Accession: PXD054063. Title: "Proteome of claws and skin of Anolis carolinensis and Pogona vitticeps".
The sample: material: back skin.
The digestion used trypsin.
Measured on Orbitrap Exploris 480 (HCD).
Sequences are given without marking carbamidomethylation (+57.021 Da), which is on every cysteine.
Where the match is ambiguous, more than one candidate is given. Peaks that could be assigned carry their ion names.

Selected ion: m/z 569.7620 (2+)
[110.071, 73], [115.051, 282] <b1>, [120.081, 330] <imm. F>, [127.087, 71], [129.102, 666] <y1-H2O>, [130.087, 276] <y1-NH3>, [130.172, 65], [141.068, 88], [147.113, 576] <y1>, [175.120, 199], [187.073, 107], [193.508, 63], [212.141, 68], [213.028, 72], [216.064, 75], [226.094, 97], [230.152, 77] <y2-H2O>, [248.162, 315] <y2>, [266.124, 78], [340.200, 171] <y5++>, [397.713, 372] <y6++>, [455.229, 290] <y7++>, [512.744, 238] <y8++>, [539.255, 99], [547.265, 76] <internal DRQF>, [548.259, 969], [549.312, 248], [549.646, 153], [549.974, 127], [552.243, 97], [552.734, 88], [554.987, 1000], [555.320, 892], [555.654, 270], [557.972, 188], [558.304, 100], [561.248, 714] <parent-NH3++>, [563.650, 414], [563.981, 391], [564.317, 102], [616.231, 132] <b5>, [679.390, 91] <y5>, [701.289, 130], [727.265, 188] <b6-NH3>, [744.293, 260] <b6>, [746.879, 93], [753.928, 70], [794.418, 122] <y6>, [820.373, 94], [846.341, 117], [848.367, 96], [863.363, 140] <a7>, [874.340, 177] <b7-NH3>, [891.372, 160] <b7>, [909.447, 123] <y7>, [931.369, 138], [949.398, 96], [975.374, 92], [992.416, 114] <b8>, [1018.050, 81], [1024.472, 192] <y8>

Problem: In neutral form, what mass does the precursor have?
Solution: In daltons, 1137.509, from (m/z − 1.00728) × 2.

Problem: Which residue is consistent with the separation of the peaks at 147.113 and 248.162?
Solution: The step is 101.049; threonine (T) has residue mass 101.048 and matches it.

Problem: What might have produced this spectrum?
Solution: [+43.0058]-ADDDRQFTK
Certainty: 90%